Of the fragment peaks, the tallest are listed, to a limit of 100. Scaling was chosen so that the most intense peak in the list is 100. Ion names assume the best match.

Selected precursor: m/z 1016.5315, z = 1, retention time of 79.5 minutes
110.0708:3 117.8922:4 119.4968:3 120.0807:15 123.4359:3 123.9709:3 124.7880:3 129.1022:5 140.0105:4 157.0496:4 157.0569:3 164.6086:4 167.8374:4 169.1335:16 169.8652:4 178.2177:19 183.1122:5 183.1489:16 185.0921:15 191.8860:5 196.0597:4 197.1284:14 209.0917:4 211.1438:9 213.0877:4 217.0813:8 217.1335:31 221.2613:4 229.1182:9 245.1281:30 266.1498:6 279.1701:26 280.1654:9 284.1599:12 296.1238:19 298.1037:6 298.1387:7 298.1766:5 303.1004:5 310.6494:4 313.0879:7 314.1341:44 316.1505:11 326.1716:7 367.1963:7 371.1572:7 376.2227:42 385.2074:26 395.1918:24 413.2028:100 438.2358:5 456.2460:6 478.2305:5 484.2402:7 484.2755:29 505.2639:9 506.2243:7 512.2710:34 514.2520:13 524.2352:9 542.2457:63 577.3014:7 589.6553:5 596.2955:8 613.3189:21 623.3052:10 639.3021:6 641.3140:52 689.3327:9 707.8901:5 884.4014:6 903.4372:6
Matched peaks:
- y2, 279.1701
- y3, 376.2227
- y4, 505.2639
- b2, 197.1284
- b3, 284.1599
- b4, 413.2028
- b5, 512.2710
- b6, 641.3140
- b4-H2O, 395.1918
- b6-H2O, 623.3052
- a2, 169.1335
- a4, 385.2074
- a5, 484.2755
- a6, 613.3189
- PSE-H2O internal, 296.1238
- SEV-H2O internal, 298.1387
- PSE internal, 314.1341
- SEV internal, 316.1505
- VEP internal, 326.1716
- PSEVE internal, 542.2457
- PSEVEP internal, 639.3021
- imm. F, 120.0807
Peptide call: VPSEVEPFL
Probability: 0.99
Chemical formula: C48H73N9O15; Calculated monoisotopic mass: 1015.5226 Da; Error: +1.6 ppm; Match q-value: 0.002; Protein: Sodium-coupled neutral amino acid transporter 5 (SLC38A5, Q8WUX1); Taxon: Homo sapiens; Residues the ladder does not order: V1-P2, F8-L9

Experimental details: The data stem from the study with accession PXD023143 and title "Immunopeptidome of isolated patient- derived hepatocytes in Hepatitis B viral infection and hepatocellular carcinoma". The sample was taken from Homo sapiens. Sample conditions: extract: HLA-I bound peptides (immunoprecipitation). Sample preparation did not include digestion with a protease. Setup: Orbitrap Fusion Lumos, HCD.